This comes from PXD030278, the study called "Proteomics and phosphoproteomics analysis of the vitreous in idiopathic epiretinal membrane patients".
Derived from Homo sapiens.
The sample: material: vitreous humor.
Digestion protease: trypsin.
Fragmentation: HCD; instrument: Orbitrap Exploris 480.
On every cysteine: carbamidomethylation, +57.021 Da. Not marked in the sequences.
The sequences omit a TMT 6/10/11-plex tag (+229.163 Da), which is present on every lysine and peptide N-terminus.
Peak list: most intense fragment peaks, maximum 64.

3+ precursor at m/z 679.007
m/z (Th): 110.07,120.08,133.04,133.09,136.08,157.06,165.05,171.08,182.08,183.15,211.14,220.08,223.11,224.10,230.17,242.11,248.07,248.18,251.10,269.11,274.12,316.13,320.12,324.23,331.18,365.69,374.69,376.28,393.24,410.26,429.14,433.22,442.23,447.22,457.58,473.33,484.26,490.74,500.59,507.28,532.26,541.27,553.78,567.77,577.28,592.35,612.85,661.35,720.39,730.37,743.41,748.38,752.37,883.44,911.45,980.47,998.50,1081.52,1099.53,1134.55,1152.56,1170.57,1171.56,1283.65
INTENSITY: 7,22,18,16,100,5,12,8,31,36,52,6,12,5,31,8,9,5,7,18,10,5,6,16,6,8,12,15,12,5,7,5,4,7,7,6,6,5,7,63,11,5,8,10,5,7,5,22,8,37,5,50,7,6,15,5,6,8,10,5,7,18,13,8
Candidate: YNPGSYSTAIPLLCSY (confidence 0.99)
Modified residues: only the fixed ones
Taxon: Homo sapiens
Neutral mass: 2033.999 Da
Specificity: one end was not made by the enzyme
Order taken from the database: P3-G4, P11-L13
Peak assignments: y(1) (182.08); y(2) (269.11); y(3) (429.14); y(6) (752.37); b(1) (393.24); b(2) (507.28); b(4) (661.35); b(5) (748.38); b(6) (911.45); b(7) (998.50); b(8) (1099.53); b(9) (1170.57); b(10) (1283.65); y(2)-18 (251.10); b(5)-18 (730.37); b(7)-18 (980.47); b(8)-18 (1081.52); b(9)-18 (1152.56); a(5) (720.39); internal-IP-28 (183.15); internal-IP (211.14); internal-CS-28 (220.08); internal-PGS-18 (224.10); internal-PGS (242.11); internal-CS (248.07); internal-LC (274.12); internal-IPL (324.23); internal-PLLC (484.26); immonium C(cam) (133.04); immonium Y (136.08); whole tag (230.17)